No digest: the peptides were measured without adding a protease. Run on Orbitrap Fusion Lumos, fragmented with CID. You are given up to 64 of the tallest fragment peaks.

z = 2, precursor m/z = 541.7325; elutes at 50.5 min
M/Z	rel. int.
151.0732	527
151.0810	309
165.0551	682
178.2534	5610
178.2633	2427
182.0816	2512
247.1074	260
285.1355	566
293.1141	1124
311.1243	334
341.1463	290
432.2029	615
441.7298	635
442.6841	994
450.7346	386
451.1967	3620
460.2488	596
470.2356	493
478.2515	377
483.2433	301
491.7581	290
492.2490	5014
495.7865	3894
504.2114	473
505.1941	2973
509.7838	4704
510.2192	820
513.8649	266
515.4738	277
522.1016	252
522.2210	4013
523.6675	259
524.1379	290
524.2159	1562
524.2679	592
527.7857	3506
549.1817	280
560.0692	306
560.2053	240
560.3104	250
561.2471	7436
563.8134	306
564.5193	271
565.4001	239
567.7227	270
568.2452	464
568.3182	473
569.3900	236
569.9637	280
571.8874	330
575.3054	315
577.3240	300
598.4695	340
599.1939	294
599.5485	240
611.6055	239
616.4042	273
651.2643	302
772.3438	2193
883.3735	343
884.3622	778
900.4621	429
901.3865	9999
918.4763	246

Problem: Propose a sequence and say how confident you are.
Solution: FHFEPNEY
Probability: 0.99

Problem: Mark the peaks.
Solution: y1 = 182.0816, y2 = 311.1243, y4 = 522.2210, y5 = 651.2643, b2 = 285.1355, b3 = 432.2029, b4 = 561.2471, b6 = 772.3438, b7 = 901.3865, b7++ = 451.1967, y2-H2O = 293.1141, y4-H2O = 504.2114, y4-NH3 = 505.1941, b7-H2O = 883.3735, b7-NH3 = 884.3622, b7-NH3++ = 442.6841, int EPN = 341.1463